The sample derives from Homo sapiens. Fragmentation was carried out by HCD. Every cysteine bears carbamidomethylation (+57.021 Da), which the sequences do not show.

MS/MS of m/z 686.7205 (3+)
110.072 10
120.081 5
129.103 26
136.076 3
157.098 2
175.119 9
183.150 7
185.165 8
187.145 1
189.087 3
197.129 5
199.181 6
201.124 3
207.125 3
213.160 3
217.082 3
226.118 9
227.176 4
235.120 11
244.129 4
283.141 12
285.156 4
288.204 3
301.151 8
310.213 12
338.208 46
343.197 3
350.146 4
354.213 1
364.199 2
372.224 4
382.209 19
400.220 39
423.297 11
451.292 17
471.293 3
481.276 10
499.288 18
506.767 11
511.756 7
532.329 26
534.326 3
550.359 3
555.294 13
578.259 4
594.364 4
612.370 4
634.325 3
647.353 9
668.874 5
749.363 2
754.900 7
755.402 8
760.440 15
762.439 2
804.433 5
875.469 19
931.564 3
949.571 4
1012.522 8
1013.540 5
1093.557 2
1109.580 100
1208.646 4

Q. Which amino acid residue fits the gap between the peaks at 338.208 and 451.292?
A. With a residue mass of 113.084, leucine or isoleucine (L/I) matches the gap of 113.084.

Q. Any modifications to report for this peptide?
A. Yes, list cyclisation to pyroglutamate on the N-terminus.

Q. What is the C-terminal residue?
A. It is arginine (R).

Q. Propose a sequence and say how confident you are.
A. {"[Gln->pyro-Glu]-QLLLVGDKVPHDLDMLLR": "99%"}

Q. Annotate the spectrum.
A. imm. H 110.072, internal VG-CO 129.103, internal VG 157.098, y1 175.119, internal LV-CO 185.165, a2 197.129, internal LL-CO 199.181, internal PH-CO 207.125, internal LV 213.160, internal LL 227.176, internal PH 235.120, internal DK 244.129, y2 288.204, internal GDK 301.151, a3 310.213, b3 338.208, internal DKV 343.197, internal PHD 350.146, internal VGDK 400.220, a4 423.297, b4 451.292, y8^2+ 506.767, y4 532.329, b5 550.359, y9^2+ 555.294, internal PHDLD 578.259, y5 647.353, y11^2+ 668.874, y13^2+ 754.900, b14-NH3^2+ 755.402, y6 760.440, y14^2+ 804.433, y7 875.469, b9-H2O 931.564, b9 949.571, y8 1012.522, y9 1109.580, y10 1208.646

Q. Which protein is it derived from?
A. Phospholipid transfer protein (PLTP, P55058), residues 287 to 304.

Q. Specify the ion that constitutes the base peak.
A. mz=1109.580; ion=y9; description=the last 9 residues (PHDLDMLLR), charge 1+

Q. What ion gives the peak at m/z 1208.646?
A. At m/z 1208.646: y10, corresponding to the last 10 residues (VPHDLDMLLR), charge 1+.